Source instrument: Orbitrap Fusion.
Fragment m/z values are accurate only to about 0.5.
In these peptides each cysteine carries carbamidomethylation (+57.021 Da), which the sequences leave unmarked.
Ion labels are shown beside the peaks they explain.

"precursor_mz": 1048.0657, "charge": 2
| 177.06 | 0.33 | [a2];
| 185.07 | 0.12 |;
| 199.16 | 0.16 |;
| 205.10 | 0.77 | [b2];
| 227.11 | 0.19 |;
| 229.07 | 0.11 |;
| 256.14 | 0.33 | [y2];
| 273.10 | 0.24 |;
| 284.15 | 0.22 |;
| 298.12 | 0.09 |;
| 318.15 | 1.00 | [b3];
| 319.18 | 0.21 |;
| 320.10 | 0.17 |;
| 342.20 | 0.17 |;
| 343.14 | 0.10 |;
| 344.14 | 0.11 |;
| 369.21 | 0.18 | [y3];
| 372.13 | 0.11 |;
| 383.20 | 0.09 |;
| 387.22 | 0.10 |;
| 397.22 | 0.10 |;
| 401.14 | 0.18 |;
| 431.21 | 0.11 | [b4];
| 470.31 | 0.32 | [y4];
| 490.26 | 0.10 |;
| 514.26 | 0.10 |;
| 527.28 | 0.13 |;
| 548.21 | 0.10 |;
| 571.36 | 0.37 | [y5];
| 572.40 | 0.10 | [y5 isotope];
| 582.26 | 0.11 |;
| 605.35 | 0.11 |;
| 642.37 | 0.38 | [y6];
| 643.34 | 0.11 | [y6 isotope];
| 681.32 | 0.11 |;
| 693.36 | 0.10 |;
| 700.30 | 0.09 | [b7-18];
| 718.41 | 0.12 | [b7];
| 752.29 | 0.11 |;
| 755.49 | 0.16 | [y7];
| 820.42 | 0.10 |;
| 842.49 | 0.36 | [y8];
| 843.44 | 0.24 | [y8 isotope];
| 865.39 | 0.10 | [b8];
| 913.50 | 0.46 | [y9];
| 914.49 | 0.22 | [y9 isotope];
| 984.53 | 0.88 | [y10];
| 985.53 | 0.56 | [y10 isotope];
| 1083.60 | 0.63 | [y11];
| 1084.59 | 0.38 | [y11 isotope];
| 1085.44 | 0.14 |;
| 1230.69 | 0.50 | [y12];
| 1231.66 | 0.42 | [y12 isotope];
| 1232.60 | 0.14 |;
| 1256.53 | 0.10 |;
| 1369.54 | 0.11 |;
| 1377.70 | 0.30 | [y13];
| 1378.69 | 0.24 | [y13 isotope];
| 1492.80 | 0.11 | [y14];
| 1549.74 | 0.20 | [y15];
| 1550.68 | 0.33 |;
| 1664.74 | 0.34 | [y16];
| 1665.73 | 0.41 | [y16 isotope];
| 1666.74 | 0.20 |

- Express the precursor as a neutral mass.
  Take the m/z, subtract 1.00728, multiply what remains by 2, and you get 2094.117 Da.

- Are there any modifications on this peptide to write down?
  Yes, as follows: a heavy SILAC label on K20.

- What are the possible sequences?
  GFLLDGDFFVAASLATTLTK(+8)
ID confidence: 99%
Other contenders: nothing close